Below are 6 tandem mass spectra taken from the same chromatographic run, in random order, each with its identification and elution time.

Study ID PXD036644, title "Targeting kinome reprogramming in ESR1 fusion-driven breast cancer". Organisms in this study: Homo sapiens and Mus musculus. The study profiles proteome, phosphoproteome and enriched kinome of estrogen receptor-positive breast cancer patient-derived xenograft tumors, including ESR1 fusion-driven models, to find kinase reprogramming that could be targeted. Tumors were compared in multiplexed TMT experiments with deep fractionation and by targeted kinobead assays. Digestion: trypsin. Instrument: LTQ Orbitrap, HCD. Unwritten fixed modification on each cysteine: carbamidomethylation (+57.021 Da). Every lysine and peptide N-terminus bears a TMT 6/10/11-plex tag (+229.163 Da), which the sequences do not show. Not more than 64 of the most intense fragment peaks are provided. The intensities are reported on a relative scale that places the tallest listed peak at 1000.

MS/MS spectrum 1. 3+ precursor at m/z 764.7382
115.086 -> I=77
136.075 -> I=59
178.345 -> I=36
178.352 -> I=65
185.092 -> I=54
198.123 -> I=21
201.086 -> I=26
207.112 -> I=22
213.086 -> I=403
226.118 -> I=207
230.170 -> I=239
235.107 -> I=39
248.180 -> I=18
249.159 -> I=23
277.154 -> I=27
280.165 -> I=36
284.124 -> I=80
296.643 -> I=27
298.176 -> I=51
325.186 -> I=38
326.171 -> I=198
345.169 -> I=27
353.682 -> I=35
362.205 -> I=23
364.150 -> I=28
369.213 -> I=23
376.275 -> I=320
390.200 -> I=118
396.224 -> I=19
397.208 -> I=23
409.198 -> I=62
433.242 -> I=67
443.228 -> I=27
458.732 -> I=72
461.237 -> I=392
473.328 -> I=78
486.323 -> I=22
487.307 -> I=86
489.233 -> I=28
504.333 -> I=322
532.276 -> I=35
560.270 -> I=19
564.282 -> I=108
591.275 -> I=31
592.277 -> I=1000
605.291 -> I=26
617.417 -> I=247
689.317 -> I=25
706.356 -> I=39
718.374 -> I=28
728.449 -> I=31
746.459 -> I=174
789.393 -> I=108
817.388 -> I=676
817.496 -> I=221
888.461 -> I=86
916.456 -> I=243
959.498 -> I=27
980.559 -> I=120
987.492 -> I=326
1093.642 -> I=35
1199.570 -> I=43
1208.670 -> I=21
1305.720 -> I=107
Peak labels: [(376.275, "y1 +K"), (504.333, "y2 +Q"), (617.417, "y3 +L"), (746.459, "y4 +E"), (817.496, "y5 +A"), (980.559, "y6 +Y"), (1093.642, "y7 +L"), (1208.670, "y8 +D"), (1305.720, "y9 +P"), (390.200, "b1 +C"), (461.237, "b2 +A"), (592.277, "b3 +M"), (817.388, "b5 +PQ"), (916.456, "b6 +V"), (987.492, "b7 +A"), (1199.570, "b9 +PD"), (486.323, "y2-H2O"), (487.307, "y2-NH3"), (728.449, "y4-H2O"), (443.228, "b2-H2O"), (362.205, "a1"), (433.242, "a2"), (564.282, "a3"), (789.393, "a5"), (888.461, "a6"), (959.498, "a7"), (185.092, "int. PD-CO"), (198.123, "int. PQ-CO"), (201.086, "int. AE"), (207.112, "int. YA-CO"), (213.086, "int. PD"), (226.118, "int. PQ"), (235.107, "int. YA"), (249.159, "int. LY-CO"), (277.154, "int. LY"), (284.124, "int. APD"), (325.186, "int. PQV"), (326.171, "int. PDL"), (364.150, "int. YAE"), (396.224, "int. PQVA"), (397.208, "int. APDL"), (489.233, "int. PDLY"), (560.270, "int. PDLYA"), (689.317, "int. PDLYAE"), (136.075, "Imm-Y"), (230.170, "tag ion")]
Candidate: CAMPQVAPDLYAELQK - confident, 99%
RT: 86.2 min

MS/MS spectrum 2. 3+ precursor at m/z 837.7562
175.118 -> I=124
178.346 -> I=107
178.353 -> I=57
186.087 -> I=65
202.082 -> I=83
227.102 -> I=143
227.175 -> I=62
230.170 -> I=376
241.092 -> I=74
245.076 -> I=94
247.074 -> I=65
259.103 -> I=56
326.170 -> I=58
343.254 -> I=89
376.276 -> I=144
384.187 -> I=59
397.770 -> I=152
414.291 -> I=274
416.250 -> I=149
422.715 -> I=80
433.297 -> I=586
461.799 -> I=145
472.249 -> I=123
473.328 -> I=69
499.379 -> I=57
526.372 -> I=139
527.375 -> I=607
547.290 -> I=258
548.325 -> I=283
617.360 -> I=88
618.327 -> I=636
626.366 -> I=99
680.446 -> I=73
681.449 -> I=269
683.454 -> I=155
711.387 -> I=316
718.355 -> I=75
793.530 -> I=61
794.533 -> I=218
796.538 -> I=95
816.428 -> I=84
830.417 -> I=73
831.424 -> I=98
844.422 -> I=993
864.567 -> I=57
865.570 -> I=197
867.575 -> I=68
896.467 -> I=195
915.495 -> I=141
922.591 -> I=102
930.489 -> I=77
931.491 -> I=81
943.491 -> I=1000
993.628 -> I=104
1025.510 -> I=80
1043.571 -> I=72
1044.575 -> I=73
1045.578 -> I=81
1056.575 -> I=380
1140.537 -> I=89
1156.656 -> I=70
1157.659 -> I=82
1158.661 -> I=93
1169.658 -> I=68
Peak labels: [(376.276, "y1 +K"), (433.297, "y2 +G"), (548.325, "y3 +D"), (711.387, "y4 +Y"), (896.467, "y6 +GQ"), (1025.510, "y7 +E"), (1140.537, "y8 +D"), (416.250, "b1 +W"), (547.290, "b2 +M"), (618.327, "b3 +A"), (844.422, "b5 +PE"), (943.491, "b6 +V"), (1056.575, "b7 +I"), (1169.658, "b8 +L"), (816.428, "a5"), (915.495, "a6"), (186.087, "int. GQ"), (227.102, "int. PE"), (227.175, "int. IL"), (245.076, "int. DE"), (247.074, "int. MD"), (326.170, "int. PEV"), (230.170, "tag ion")]
Candidate: WMAPEVILAMDEGQYDGK - confident, 99%
RT: 100.1 min

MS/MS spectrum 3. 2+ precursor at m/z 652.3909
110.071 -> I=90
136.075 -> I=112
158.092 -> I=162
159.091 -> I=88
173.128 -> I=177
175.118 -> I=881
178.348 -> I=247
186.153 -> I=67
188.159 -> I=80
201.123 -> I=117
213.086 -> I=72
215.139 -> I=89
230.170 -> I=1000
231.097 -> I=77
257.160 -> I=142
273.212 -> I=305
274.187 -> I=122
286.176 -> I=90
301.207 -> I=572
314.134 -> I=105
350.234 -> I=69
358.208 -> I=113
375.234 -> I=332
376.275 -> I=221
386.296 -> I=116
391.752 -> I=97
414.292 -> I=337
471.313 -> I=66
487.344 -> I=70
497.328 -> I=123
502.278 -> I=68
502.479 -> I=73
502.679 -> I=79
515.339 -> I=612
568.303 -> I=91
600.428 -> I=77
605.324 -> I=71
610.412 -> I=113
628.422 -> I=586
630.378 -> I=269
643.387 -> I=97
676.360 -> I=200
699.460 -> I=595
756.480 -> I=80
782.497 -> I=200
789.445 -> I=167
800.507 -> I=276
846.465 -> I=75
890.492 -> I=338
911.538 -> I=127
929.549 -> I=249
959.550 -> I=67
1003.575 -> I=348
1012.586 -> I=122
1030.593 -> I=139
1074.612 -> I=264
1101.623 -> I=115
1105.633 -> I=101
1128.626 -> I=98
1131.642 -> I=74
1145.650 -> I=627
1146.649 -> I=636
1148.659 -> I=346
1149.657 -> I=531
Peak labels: [(175.118, "y1 +R"), (274.187, "y2 +V"), (375.234, "y3 +T"), (605.324, "y5 +TE"), (676.360, "y6 +A"), (789.445, "y7 +L"), (890.492, "y8 +T"), (1003.575, "y9 +L"), (301.207, "b1 +A"), (414.292, "b2 +L"), (515.339, "b3 +T"), (628.422, "b4 +L"), (699.460, "b5 +A"), (800.507, "b6 +T"), (929.549, "b7 +E"), (1030.593, "b8 +T"), (158.092, "y1-NH3"), (257.160, "y2-NH3"), (358.208, "y3-NH3"), (497.328, "b3-H2O"), (610.412, "b4-H2O"), (782.497, "b6-H2O"), (911.538, "b7-H2O"), (1012.586, "b8-H2O"), (273.212, "a1"), (386.296, "a2"), (487.344, "a3"), (600.428, "a4"), (643.387, "precursor-H2O^2"), (173.128, "int. TV-CO"), (201.123, "int. TV"), (213.086, "int. TE-H2O"), (215.139, "int. LT"), (231.097, "int. TE"), (286.176, "int. TLA"), (230.170, "tag ion")]
Candidate: ALTLATETVR - confident, 99%
RT: 55.7 min

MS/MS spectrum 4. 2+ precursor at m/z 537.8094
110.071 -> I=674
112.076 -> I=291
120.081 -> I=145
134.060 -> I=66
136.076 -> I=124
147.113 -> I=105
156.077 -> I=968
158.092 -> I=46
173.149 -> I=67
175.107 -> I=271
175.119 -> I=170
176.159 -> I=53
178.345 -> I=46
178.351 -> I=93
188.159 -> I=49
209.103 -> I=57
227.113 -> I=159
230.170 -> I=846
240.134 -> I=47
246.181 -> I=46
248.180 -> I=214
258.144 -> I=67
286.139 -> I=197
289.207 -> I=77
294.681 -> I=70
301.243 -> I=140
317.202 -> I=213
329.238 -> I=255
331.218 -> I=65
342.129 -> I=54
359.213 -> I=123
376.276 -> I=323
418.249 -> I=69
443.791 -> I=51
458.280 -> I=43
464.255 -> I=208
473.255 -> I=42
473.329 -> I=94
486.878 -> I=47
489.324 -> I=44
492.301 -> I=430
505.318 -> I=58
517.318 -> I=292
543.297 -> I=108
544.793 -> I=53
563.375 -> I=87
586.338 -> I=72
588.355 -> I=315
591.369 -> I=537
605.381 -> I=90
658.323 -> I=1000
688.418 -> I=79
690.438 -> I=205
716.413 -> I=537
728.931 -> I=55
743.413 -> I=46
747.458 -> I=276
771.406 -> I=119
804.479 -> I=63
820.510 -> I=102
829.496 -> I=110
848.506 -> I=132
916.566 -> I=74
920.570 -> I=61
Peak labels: [(156.077, "y1 +H"), (227.113, "y2 +A"), (329.238, "b1 +V"), (492.301, "b2 +Y"), (591.369, "b3 +V"), (690.438, "b4 +V"), (747.458, "b5 +G"), (848.506, "b6 +T"), (209.103, "y2-H2O"), (301.243, "a1"), (563.375, "a3"), (820.510, "a6"), (240.134, "int. VGT-H2O"), (258.144, "int. VGT"), (110.071, "Imm-H"), (136.076, "Imm-Y"), (230.170, "tag ion")]
Candidate: VYVVGTAH - confident, 99%
RT: 43.0 min

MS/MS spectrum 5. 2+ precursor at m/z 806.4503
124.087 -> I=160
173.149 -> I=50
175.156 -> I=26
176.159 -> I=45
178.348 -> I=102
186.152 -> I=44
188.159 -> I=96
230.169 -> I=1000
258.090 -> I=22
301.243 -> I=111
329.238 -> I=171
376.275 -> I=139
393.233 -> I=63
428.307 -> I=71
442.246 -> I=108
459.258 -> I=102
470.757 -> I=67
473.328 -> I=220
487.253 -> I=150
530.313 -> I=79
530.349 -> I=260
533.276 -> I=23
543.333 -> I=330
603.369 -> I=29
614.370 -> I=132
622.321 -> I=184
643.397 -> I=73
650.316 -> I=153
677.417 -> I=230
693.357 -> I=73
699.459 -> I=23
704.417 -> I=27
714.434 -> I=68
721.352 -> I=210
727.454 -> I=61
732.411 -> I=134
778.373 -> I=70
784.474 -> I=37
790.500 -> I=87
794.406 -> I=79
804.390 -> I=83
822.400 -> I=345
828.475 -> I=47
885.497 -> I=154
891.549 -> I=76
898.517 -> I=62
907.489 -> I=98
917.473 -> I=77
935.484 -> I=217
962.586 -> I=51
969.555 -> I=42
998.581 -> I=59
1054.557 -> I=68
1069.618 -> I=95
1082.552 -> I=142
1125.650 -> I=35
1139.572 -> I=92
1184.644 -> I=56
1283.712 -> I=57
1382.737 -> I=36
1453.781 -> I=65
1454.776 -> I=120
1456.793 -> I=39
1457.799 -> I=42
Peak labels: [(376.275, "y1 +K"), (473.328, "y2 +P"), (530.349, "y3 +G"), (677.417, "y4 +F"), (790.500, "y5 +L"), (891.549, "y6 +T"), (962.586, "y7 +A"), (1125.650, "y8 +Y"), (487.253, "b2 +PC"), (650.316, "b3 +Y"), (721.352, "b4 +A"), (822.400, "b5 +T"), (935.484, "b6 +L"), (1082.552, "b7 +F"), (1139.572, "b8 +G"), (804.390, "b5-H2O"), (917.473, "b6-H2O"), (459.258, "a2"), (622.321, "a3"), (693.357, "a4"), (794.406, "a5"), (907.489, "a6"), (1054.557, "a7"), (230.169, "tag ion")]
Candidate: PCYATLFGPK - confident, 99%
RT: 74.1 min

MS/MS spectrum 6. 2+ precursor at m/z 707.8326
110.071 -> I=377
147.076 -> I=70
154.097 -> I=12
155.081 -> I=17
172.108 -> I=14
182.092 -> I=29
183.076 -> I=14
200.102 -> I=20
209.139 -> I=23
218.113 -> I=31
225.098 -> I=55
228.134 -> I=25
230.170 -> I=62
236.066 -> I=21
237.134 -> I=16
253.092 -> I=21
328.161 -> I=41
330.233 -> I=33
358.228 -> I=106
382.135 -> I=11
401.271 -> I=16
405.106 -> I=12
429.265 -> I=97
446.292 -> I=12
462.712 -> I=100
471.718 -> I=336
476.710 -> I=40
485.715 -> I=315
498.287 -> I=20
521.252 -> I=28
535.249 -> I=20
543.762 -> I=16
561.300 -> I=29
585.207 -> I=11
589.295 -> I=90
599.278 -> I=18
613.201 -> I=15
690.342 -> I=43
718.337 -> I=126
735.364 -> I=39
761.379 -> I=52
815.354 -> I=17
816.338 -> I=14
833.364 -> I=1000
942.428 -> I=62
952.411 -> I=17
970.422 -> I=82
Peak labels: [(147.076, "y1 +Q"), (218.113, "y2 +A"), (358.228, "b1 +Q"), (429.265, "b2 +A"), (589.295, "b3 +C"), (718.337, "b4 +E"), (833.364, "b5 +D"), (970.422, "b6 +H"), (485.715, "b6^2"), (535.249, "b7^2 +V"), (599.278, "b8^2 +Q"), (200.102, "y2-H2O"), (328.161, "y3-H2O"), (815.354, "b5-H2O"), (816.338, "b5-NH3"), (952.411, "b6-H2O"), (476.710, "b6-H2O^2"), (330.233, "a1"), (401.271, "a2"), (561.300, "a3"), (690.342, "a4"), (942.428, "a6"), (209.139, "int. HV-CO"), (225.098, "int. DH-CO"), (228.134, "int. VQ"), (237.134, "int. HV"), (253.092, "int. DH"), (382.135, "int. EDH"), (405.106, "int. CED"), (110.071, "Imm-H"), (230.170, "tag ion")]
Candidate: QACEDHVQAQ - confident, 99%
RT: 23.9 min